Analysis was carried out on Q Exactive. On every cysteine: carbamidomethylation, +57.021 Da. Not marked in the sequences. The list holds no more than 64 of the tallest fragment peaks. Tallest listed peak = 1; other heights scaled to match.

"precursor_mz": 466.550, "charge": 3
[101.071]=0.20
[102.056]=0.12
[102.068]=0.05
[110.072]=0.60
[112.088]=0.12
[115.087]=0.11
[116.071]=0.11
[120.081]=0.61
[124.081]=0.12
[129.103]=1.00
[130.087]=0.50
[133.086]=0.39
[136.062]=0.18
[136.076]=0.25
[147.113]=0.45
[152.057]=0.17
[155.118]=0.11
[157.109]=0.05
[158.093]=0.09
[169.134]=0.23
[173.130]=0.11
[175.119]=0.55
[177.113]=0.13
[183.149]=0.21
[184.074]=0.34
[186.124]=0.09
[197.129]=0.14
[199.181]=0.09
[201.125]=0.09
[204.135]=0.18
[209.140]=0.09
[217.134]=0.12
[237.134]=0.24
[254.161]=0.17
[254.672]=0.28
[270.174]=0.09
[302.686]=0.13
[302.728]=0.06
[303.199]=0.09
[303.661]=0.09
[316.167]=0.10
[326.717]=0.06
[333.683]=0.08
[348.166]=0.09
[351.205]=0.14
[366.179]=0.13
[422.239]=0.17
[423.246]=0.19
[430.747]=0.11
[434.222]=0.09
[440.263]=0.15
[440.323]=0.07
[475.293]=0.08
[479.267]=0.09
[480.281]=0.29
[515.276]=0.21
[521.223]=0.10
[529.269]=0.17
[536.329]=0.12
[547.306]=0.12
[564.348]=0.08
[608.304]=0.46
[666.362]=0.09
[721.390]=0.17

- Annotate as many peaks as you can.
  {"147.113": "y1 +K", "204.135": "y2 +G", "351.205": "y3 +F", "422.239": "y4 +A", "666.362": "y6 +PF", "333.683": "y6++", "129.103": "y1-H2O", "130.087": "y1-NH3", "186.124": "y2-H2O", "521.223": "b4-H3PO4", "366.179": "b6-H3PO4++", "316.167": "internal PFA", "112.088": "Imm-R-NH3", "120.081": "Imm-F"}

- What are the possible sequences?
  RKS[+79.9663]S[+79.9663]LPFAFGK
ID confidence: 99%

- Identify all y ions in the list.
  y1, y2, y3, y4 and y6.

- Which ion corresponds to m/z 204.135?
  m/z 204.135: y2, the last 2 residues (GK), charge 1+.